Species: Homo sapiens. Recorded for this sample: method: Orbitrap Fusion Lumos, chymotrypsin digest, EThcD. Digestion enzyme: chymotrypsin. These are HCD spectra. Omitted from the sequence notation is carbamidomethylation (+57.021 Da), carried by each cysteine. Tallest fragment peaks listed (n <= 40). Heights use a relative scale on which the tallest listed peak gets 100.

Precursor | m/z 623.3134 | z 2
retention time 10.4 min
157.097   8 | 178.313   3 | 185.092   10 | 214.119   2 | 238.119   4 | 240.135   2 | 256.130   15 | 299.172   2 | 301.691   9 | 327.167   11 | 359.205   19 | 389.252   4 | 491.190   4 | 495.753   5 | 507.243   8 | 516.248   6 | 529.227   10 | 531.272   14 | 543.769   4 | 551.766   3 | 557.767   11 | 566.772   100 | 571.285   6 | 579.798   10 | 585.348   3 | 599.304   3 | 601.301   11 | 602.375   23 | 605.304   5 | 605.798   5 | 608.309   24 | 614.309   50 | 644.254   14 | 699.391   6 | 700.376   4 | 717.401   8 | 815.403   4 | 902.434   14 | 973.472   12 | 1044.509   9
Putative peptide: SPAASDDGRRTL (confidence 99%)
Monoisotopic mass: 1244.6109 Da; Error: +1.1 ppm; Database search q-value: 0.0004; Protein: Inter-alpha-trypsin inhibitor heavy chain H4 (ITIH4, Q14624); Position in protein: 886-897; Observed mass: 1244.612 Da; Order not shown by the fragments: S5-D6, G8-R9
Fragment assignments:
157.097   8 (a(2)) | 178.313   3 (?) | 185.092   10 (b(2)) | 214.119   2 (?) | 238.119   4 (b(3)-H2O) | 240.135   2 (int PAA) | 256.130   15 (b(3)) | 299.172   2 (a(4)) | 301.691   9 (?) | 327.167   11 (b(4)) | 359.205   19 (y(6)++) | 389.252   4 (y(3)) | 491.190   4 (?) | 495.753   5 (y(9)++) | 507.243   8 (b(10)++) | 516.248   6 (?) | 529.227   10 (b(6)) | 531.272   14 (y(10)++) | 543.769   4 (?) | 551.766   3 (?) | 557.767   11 (b(11)++) | 566.772   100 (?) | 571.285   6 (y(11)-NH3++) | 579.798   10 (y(11)++) | 585.348   3 (y(5)-NH3) | 599.304   3 (?) | 601.301   11 (?) | 602.375   23 (y(5)) | 605.304   5 (?) | 605.798   5 (?) | 608.309   24 (?) | 614.309   50 (p-H2O++) | 644.254   14 (b(7)) | 699.391   6 (y(6)-H2O) | 700.376   4 (y(6)-NH3) | 717.401   8 (y(6)) | 815.403   4 (y(7)-NH3) | 902.434   14 (y(8)-NH3) | 973.472   12 (y(9)-NH3) | 1044.509   9 (y(10)-NH3)